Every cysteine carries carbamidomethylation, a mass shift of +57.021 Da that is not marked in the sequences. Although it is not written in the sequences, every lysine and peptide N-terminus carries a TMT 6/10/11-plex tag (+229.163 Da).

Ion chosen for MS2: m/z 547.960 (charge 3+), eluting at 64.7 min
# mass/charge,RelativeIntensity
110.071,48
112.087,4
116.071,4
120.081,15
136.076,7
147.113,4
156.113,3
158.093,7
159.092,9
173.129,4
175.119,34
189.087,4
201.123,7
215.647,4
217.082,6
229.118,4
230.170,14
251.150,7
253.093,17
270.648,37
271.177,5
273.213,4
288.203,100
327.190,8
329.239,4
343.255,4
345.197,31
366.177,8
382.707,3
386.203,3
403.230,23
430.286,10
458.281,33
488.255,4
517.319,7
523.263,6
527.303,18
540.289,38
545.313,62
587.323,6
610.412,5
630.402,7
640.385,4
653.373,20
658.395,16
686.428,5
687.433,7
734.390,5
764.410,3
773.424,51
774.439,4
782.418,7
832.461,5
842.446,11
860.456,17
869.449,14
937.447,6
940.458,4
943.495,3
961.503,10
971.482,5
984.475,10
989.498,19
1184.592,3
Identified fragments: y2 at 288.203, b3 at 545.313, b5 at 773.424, imm(H) at 110.071, y4 at 540.289, y4++ at 270.648, y1 at 175.119, b2 at 458.281, b1 at 345.197, y3 at 403.230, y5 at 653.373, b7 at 989.498, b3-H2O at 527.303, b6 at 860.456, int(HD) at 253.093, b4 at 658.395, intact tag at 230.170, y7 at 869.449, b6-H2O at 842.446, y8 at 984.475, a7 at 961.503, a2 at 430.286, int(LHD) at 366.177, y5++ at 327.190, int(LH) at 251.150, a3 at 517.319, int(IS) at 201.123, y6 at 782.418, a4 at 630.402, y1-NH3 at 158.093, y4-NH3 at 523.263, int(SE) at 217.082, b7-H2O at 971.482, y2-NH3 at 271.177, a6 at 832.461, int(LD) at 229.118, imm(R-NH3) at 112.087, int(IS-CO) at 173.129, b4-H2O at 640.385, int(SE-CO) at 189.087, y6-H2O++ at 382.707, y6-H2O at 764.410, y10 at 1184.592, y3-NH3 at 386.203
Leading candidate: DISLDSELHDLR (near certain, 99%)
Modified residues: only the fixed ones
Explained intensity: 88%
Bonds covered: 11 of 11

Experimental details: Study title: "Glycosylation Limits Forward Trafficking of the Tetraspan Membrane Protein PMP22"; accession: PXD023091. Species sampled: Homo sapiens. The study asks how N-glycosylation and ER quality control factors limit plasma membrane trafficking of PMP22 and its Charcot-Marie-Tooth disease variants. Myc-tagged wild type, glycosylation-deficient N41Q and unstable L16P PMP22 were expressed in HEK293 cells and co-immunoprecipitated with anti-myc beads; interacting proteins were quantified by TMT 6-plex against mock (untagged) controls. Recorded for this sample: strain: HEK293; material: cell lysate; treatment: anti-myc co-immunoprecipitation (PMP22 bait); extract: anti-myc immunoprecipitate; method: TMT 6-plex, MudPIT LC-MS/MS. The protease used was trypsin. Fragmentation mode: HCD.